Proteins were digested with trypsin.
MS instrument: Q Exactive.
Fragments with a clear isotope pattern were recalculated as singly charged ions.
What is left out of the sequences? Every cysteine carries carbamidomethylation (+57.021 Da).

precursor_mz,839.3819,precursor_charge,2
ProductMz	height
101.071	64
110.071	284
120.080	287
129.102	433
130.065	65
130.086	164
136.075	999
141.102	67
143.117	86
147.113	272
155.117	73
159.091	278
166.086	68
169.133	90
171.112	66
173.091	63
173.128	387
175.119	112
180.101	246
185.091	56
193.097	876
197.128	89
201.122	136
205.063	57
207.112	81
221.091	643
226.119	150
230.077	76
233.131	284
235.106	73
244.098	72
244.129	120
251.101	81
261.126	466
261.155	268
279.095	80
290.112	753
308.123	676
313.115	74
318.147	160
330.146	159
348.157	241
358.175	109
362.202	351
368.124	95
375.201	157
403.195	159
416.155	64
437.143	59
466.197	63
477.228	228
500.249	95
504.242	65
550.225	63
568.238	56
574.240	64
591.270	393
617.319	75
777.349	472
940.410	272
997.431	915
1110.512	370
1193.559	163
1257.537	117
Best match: GYSIM[+15.9949]LGYWNDTNK [high]
Elemental formula: C75H108N18O24S; Calculated monoisotopic mass: 1676.7505 Da; Mass error: -0.7 ppm; Intensity explained: 79%; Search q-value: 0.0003; Observed mass: 1676.749 Da; Order not shown by the fragments: G1-Y2, I4-M5
Peaks accounted for: 129.102 y1-H2O, 130.086 y1-NH3, 136.075 imm Y, 143.117 internal-LG-CO, 147.113 y1, 159.091 imm W, 171.112 internal-LG, 173.128 internal-SI-CO, 193.097 a2, 201.122 internal-SI, 221.091 b2, 230.077 internal-ND, 233.131 internal-IM[+15.9949]-CO, 244.129 y2-NH3, 251.101 internal-YS, 261.126 internal-IM[+15.9949], 261.155 y2, 290.112 b3-H2O, 308.123 b3, 318.147 internal-M[+15.9949]LG, 330.146 internal-SIM[+15.9949]-H2O, 348.157 internal-SIM[+15.9949], 362.202 y3, 403.195 b4-H2O, 416.155 internal-WND, 477.228 y4, 504.242 b5-CH4SO, 550.225 b5-H2O, 568.238 b5, 574.240 y5-NH3, 591.270 y5, 777.349 y6, 940.410 y7, 997.431 y8, 1110.512 y9, 1193.559 y10-CH4SO